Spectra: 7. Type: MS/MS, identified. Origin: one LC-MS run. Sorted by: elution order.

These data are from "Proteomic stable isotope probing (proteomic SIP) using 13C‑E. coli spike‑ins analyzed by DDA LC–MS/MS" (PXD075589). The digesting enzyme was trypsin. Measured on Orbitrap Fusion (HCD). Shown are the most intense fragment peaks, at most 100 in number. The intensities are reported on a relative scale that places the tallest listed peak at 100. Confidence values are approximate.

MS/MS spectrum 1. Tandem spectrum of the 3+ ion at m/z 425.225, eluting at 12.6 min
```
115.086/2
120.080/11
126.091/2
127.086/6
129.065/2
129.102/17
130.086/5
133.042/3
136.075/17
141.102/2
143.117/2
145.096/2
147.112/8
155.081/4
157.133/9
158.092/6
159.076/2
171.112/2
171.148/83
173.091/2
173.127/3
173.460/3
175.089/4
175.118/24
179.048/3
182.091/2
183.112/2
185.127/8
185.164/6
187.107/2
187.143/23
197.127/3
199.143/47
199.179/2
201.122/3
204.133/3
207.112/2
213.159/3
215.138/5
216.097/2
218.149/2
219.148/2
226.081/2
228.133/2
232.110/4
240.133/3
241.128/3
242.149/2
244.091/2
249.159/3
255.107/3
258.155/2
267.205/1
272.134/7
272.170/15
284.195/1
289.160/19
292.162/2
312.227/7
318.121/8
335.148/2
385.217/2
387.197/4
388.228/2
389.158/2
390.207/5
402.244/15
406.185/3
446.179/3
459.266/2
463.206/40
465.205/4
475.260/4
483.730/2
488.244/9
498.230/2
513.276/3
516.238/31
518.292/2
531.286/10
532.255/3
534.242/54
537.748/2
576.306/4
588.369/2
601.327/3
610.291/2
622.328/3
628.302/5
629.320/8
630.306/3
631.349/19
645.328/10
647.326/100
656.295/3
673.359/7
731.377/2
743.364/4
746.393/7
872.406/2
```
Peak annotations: y1-NH3 (158.09), y1 (175.12), b2-NH3 (241.13), b2 (258.16), y2-NH3 (272.13), y2 (289.16), y3-NH3 (385.22), b3 (387.20), y3 (402.24), a4 (488.24), b4-H2O (498.23), y4-H2O (513.28), b4 (516.24), y4 (531.29), a5 (601.33), y5-NH3 (628.30), b5 (629.32), y5 (645.33), b6 (743.36), b7 (872.41)
Sequences that fit:
1. TREEINELNR (prob. 90%)

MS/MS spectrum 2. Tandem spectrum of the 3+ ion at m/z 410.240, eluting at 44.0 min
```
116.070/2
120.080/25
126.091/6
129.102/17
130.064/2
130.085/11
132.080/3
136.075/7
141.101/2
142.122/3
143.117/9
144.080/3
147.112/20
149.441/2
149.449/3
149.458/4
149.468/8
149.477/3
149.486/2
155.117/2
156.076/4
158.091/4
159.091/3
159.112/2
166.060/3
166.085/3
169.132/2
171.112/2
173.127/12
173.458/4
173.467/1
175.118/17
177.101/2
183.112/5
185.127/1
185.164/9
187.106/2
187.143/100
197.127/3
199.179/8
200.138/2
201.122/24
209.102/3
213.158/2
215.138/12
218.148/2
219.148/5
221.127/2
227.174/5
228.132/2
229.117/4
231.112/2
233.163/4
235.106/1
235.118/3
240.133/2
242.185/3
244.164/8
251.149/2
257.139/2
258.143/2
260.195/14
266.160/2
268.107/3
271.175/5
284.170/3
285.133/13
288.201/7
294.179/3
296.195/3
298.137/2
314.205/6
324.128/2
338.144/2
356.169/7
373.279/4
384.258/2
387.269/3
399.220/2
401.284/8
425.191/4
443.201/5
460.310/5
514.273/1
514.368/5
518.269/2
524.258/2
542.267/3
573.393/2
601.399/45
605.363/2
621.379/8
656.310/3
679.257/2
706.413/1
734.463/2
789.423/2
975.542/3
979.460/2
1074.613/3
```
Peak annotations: imm(F) (120.08), y1-H2O (129.10), y1-NH3 (130.09), y1 (147.11), y3^2 (187.14), internal ASV-H2O (240.13), y2-H2O (242.19), a2 (257.14), internal ASV (258.14), y2 (260.20), b2 (285.13), internal LSI-H2O (296.20), internal LSI (314.21), b3 (356.17), y3 (373.28), b4-H2O (425.19), b4 (443.20), y4 (460.31), a5 (514.27), b5-H2O (524.26), b5 (542.27), y5 (573.39), b6 (656.31)
Sequences that fit:
1. FHASVNLSILK (prob. 99%)

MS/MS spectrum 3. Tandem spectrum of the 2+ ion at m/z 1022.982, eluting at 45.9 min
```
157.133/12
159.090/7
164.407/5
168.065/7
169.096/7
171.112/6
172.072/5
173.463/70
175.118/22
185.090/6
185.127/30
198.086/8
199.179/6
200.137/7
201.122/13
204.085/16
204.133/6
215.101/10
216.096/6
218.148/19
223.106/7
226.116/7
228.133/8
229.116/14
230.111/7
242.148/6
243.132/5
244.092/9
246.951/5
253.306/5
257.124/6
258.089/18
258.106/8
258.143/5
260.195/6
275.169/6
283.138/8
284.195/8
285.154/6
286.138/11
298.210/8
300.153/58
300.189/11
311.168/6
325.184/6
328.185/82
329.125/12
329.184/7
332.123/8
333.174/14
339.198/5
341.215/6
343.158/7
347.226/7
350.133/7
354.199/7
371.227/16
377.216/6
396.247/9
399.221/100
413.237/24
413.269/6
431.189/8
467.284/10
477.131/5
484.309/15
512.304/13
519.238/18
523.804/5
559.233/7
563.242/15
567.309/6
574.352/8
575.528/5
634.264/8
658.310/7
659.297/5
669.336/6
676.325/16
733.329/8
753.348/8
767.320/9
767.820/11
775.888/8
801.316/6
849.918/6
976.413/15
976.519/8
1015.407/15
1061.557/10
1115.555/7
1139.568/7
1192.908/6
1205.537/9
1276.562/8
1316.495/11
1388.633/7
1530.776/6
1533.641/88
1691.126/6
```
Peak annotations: y2-H2O (200.14), y2-NH3 (201.12), b2 (215.10), y2 (218.15), internal IAL (298.21), internal DIA (300.15), a3 (300.19), b3 (328.19), internal PC[+57.0215]A (329.13), y3 (333.17), internal NEV (343.16), a4 (371.23), b4 (399.22), internal DIAL (413.24), a5 (484.31), b5 (512.30), y5 (519.24), y6 (634.26), y7 (733.33), y14^2 (767.32), y14^2 isotope (767.82), y9 (976.41), y12 (1276.56), y14 (1533.64)
Sequences that fit:
1. VDIALPC[+57.0215]ATQNEVDGEDAK (prob. 99%)

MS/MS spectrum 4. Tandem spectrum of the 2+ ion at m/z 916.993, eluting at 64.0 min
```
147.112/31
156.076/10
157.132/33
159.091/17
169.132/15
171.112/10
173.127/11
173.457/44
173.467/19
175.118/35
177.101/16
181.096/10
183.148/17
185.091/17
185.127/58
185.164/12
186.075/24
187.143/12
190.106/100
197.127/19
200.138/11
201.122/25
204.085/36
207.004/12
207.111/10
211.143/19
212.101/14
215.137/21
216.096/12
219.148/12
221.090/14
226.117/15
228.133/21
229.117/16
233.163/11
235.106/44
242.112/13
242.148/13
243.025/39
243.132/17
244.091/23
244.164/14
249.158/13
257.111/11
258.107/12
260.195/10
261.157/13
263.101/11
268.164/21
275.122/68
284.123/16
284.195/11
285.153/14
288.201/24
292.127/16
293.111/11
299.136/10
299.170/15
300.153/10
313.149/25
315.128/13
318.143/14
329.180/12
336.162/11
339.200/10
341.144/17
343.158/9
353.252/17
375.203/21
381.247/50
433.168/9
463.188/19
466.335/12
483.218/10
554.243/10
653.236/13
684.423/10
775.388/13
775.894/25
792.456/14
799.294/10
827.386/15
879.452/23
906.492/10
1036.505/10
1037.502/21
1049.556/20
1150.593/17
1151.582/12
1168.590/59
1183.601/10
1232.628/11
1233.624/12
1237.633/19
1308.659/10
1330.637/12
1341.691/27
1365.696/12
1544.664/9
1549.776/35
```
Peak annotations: a2 (157.13), y1 (175.12), b2 (185.13), b3 (284.20), y2 (288.20), a4 (353.25), b4 (381.25), y15^2 (775.39), y7 (879.45), y9 (1049.56), y10 (1150.59), y11 (1237.63), y12 (1308.66), y13 (1365.70), y15 (1549.78)
Sequences that fit:
1. ALVPSGASTGIYEAVELR (prob. 99%)

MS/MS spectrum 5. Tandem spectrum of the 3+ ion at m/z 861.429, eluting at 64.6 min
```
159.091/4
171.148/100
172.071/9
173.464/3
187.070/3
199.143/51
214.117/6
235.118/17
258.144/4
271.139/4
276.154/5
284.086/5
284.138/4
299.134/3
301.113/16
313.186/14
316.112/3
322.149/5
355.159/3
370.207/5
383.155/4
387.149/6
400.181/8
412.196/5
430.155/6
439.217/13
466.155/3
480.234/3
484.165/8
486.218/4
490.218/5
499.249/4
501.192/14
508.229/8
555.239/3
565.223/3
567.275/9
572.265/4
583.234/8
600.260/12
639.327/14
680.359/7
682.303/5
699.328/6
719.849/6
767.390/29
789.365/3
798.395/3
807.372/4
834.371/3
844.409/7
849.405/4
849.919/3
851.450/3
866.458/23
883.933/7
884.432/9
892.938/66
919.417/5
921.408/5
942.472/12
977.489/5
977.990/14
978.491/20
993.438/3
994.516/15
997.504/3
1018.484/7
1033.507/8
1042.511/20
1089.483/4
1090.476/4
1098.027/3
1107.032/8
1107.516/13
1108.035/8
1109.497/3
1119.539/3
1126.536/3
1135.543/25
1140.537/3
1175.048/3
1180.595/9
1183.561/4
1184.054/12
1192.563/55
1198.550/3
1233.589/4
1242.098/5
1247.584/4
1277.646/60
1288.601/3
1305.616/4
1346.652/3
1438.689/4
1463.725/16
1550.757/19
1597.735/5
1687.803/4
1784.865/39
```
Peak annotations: imm(W) (159.09), a2 (171.15), internal NG (172.07), internal GE (187.07), b2 (199.14), internal VN (214.12), internal PH (235.12), y2-H2O (258.14), internal VNG (271.14), y2 (276.15), y4^2 (284.14), internal NGE (301.11), b3 (313.19), internal GEE (316.11), internal PHS (322.15), b4 (370.21), internal GEEA (387.15), internal VNGE (400.18), internal PWQ (412.20), internal NGEE (430.16), y3 (439.22), b5 (499.25), internal PHSW (508.23), y4 (567.28), y10^2 (639.33), y5 (680.36), b7-NH3 (682.30), b7 (699.33), y6 (767.39), b8 (798.40), y13^2 (844.41), y7 (866.46), y14-H2O^2 (883.93), y14-NH3^2 (884.43), y14^2 (892.94), y15^2 (942.47), y8-NH3 (977.49), y16^2 (977.99), y16^2 isotope (978.49), y8 (994.52), y17-H2O^2 (1033.51), y17^2 (1042.51), y18-H2O^2 (1098.03), y18^2 (1107.03), b11 (1119.54), y19-H2O^2 (1126.54), y19^2 (1135.54), y9 (1180.60), y20-H2O^2 (1183.56), y20-NH3^2 (1184.05), y20^2 (1192.56), y21-NH3^2 (1233.59), y21^2 (1242.10), y10 (1277.65), b12-NH3 (1288.60), b12 (1305.62), y11 (1463.73), y12 (1550.76), y13 (1687.80), y14 (1784.87)
Sequences that fit:
1. VVNGEEAVPHSWPWQVSLQYEK (prob. 99%)

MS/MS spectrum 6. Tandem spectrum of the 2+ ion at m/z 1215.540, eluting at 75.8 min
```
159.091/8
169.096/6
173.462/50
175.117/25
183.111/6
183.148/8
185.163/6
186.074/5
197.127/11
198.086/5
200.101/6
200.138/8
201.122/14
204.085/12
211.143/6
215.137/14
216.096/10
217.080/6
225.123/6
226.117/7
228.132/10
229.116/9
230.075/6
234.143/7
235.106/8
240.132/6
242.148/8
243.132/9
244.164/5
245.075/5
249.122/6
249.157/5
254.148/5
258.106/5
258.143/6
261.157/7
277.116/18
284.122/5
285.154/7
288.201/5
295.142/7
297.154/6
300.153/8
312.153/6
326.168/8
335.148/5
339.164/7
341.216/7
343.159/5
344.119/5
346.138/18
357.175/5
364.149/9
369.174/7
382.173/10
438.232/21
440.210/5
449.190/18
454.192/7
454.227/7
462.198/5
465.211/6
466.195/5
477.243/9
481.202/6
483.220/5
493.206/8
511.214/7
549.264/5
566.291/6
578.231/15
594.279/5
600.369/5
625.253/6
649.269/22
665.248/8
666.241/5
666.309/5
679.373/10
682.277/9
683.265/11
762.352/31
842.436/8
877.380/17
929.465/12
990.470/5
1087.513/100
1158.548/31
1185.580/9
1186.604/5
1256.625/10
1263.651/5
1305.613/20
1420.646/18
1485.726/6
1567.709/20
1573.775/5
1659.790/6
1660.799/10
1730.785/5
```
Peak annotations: y1 (175.12), a2 (215.14), b2-H2O (225.12), b2 (243.13), internal DLA (300.15), internal PLD (326.17), y2 (335.15), b3-H2O (339.16), internal LND (343.16), internal NDN (344.12), b3 (357.18), y3 (449.19), b4-H2O (454.19), internal FDFA (481.20), y4 (578.23), b6-H2O (625.25), y5 (649.27), b7-H2O (682.28), b7-NH3 (683.27), y6 (762.35), y7 (877.38), y8 (990.47), y9 (1087.51), y10 (1158.55), y11 (1305.61), y12 (1420.65), y13 (1567.71), y14 (1730.79)
Sequences that fit:
1. ELNDNGGYFDFAPLDLAENC[+57.0215]R (prob. 99%)
Probable second peptide in the scan: FESFFLSSTQAQQSYLQGFSK/2 at m/z 1215.59, with y2 (234.14), b2 (277.12), b3 (364.15), y4 (438.23), b4 (511.21), y5 (566.29), y6 (679.37), y7 (842.44), y8 (929.47), y10 (1185.58), y11 (1256.63), y13 (1485.73), y15 (1659.79)

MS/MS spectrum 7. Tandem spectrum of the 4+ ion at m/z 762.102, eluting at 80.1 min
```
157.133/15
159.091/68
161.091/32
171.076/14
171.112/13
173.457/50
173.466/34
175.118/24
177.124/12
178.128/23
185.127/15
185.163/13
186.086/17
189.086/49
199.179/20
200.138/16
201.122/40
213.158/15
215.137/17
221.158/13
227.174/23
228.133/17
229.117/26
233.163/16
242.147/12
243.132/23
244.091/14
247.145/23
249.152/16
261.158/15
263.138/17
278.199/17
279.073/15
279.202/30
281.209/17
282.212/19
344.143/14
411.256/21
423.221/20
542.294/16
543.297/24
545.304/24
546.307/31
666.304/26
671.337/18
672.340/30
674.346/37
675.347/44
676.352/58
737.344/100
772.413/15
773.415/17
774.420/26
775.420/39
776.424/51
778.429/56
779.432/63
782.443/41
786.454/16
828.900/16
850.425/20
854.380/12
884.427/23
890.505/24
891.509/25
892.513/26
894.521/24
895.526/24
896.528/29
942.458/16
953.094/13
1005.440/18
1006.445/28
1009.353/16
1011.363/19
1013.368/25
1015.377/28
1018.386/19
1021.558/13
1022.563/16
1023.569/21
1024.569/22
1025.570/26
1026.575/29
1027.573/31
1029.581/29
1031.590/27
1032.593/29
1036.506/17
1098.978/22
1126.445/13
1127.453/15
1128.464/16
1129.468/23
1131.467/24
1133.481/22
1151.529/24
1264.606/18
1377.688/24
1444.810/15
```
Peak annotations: imm(W) (159.09), a2 (161.09), b2-H2O (171.08), b2 (189.09), y3 (423.22), y5 (666.30), y6 (737.34), y7 (850.43), y25^3 (953.09), b19^2 (1005.44), y8 (1036.51), y9 (1151.53), y10 (1264.61), y11 (1377.69)
Sequences that fit:
1. STNGDTHLGGDDFDHVIIDWLANEFEK (prob. 90%)